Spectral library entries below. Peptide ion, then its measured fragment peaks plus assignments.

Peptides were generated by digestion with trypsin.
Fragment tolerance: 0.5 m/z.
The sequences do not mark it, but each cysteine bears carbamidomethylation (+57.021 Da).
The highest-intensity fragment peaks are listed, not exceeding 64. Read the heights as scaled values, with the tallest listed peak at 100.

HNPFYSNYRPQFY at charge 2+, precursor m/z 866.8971
252.2 10 b2
554.3 8 y4
659.2 5
660.3 4
702.5 4
710.3 8 y5
738.0 8
741.9 8
746.6 6 b6
768.4 5
776.6 10 b12(2+)
782.3 10
783.8 5
791.3 4
798.4 13 y12(2+)
801.4 4
802.4 5
803.4 4
806.6 6
807.5 4
810.3 4
813.3 4
821.4 4
822.5 11
827.2 7
828.1 4
831.5 5
832.6 4
833.7 6
834.5 9
835.2 4
836.0 10
839.2 6
844.2 7
845.0 12
845.7 6
846.4 4
848.6 27
849.6 25
850.6 6
852.5 7
854.6 5
855.7 5
857.4 33 parent-18(2+)
858.7 17
951.8 4
987.6 5 y7
1023.7 4 b8
1042.5 4
1060.5 4
1074.6 15 y8
1075.6 5 y8 isotope
1079.7 4
1179.7 12 b9
1180.6 6 b9 isotope
1197.3 4
1237.8 9 y9
1239.0 6
1446.0 4
1481.8 100 y11
1482.8 85 y11 isotope
1483.7 7
1595.9 6 y12
1596.9 7 y12 isotope
P(correct): 99%

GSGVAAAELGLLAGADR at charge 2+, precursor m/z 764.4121
418.3 54 y4
489.3 55 y5
501.4 23
600.4 21
602.5 46 y6
615.4 48
616.6 19
625.4 20 b8-18
651.6 25
657.9 20
662.5 23
663.5 20
672.8 21
677.6 22
708.2 29
712.1 28
715.4 41 y7
720.6 22
721.7 23
724.6 20
728.7 28
731.8 36
733.2 41
735.5 26
738.5 66 b9-18
742.6 50
743.7 39
745.5 25
746.5 100
747.5 38
748.3 30
749.9 33
752.9 52
754.8 60
755.6 45 parent-18(2+)
772.6 64 y8
781.7 25
827.8 22
829.6 20
830.5 29
838.6 55
857.7 23
867.3 54
875.7 32
885.7 36 y9
893.7 25
901.1 19
904.4 18
908.7 24 b11-18
917.6 25
926.7 45 b11
941.8 20
966.3 24
985.7 20
1014.9 49
1021.7 20 b12-18
1028.4 19
1038.8 19
1039.8 51 b12
1069.5 18
1085.8 36 y11
1110.8 51 b13
1156.9 23
1227.9 23 y13
P(correct): 99%